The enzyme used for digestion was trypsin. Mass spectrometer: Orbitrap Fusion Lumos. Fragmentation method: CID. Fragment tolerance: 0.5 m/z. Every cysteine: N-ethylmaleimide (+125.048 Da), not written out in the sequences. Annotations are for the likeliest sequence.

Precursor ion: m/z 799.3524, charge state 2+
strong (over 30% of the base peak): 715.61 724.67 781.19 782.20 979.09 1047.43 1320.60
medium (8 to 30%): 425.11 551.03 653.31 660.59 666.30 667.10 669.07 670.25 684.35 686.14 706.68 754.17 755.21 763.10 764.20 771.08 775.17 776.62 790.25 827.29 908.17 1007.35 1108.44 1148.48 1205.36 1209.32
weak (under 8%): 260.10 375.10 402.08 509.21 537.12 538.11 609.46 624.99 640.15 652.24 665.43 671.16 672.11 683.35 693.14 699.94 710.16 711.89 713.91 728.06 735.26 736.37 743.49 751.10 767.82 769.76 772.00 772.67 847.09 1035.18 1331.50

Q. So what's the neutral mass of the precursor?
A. The m/z less the proton mass (1.00728), all multiplied by 2, is 1596.690 Da.

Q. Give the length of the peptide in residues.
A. Its length is 15 residues.

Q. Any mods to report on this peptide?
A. The answer is no.

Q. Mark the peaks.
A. 551.03 is y_5; 771.08 is y_7 +GY; 908.17 is y_8 +H; 1007.35 is y_9 +V; 1108.44 is y_10 +T; 1209.32 is y_11 +T; 827.29 is b_8; 1047.43 is b_10 +GY; 1148.48 is b_11 +T; 1205.36 is b_12 +G; 1320.60 is b_13 +D; 724.67 is b_14++ +Q; 260.10 is y_2-H2O; 375.10 is y_3-H2O; 754.17 is y_7-NH3; 672.11 is b_7-H2O; 790.25 is precursor-H2O++; 772.00 is y_7 iso1

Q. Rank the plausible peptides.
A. {"VGTMTTVHGYTGDQM": "near certain"}